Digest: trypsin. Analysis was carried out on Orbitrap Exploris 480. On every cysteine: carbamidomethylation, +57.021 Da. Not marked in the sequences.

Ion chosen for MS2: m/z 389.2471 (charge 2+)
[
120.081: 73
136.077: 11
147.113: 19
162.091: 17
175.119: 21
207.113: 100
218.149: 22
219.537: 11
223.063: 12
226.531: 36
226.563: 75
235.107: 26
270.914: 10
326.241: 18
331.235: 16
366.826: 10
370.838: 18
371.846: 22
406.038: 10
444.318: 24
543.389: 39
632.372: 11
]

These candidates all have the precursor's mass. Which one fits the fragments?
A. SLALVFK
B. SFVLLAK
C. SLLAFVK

Selected: B, SFVLLAK. b and y ions matched to peaks: 1 for A, 6 for B and 1 for C.

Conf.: near certain
Fragment assignments: 120.081 = F immonium, 147.113 = y1, 207.113 = a2, 218.149 = y2, 235.107 = b2, 326.241 = internal-VLL, 331.235 = y3, 444.318 = y4, 543.389 = y5